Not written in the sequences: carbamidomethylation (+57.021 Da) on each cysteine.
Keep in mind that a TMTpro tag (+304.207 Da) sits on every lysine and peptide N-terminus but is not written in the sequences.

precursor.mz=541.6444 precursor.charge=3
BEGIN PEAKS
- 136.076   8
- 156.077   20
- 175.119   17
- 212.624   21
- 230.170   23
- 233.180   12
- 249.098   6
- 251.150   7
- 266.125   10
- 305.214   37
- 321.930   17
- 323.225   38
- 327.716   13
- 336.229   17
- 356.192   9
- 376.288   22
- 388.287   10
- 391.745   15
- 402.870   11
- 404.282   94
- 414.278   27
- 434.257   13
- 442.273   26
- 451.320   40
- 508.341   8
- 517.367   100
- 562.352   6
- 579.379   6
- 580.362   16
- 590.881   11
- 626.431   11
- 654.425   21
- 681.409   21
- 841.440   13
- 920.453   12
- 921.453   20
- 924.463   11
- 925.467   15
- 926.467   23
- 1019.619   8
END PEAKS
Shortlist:
1. VIHQCTEK (confidence 0.99)
Mods: only the fixed ones
Molecular formula: C58[13C]14H121N15[15N]4O20S
Theoretical neutral mass: 1621.9107 Da
Intensity explained: 52%
Bonds covered: 7 of 7
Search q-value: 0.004
Organism: Rattus norvegicus
Measured neutral mass: 1621.911 Da
Residues the ladder does not order: none
Peak annotations:
m/z 451.320: y1
m/z 580.362: y2
m/z 681.409: y3
m/z 841.440: y4
m/z 404.282: b1
m/z 517.367: b2
m/z 654.425: b3
m/z 327.716: b3 2+
m/z 391.745: b4 2+
m/z 562.352: y2-H2O
m/z 376.288: a1
m/z 626.431: a3
m/z 251.150: int IH
m/z 266.125: int HQ
m/z 305.214: intact tag

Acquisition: Taxon: Rattus norvegicus. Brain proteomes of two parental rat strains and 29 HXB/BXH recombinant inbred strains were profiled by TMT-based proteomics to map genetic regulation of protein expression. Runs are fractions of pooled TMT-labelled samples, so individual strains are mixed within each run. The proteins had been digested by trypsin. Precursors were fragmented using HCD; instrument: Orbitrap Fusion.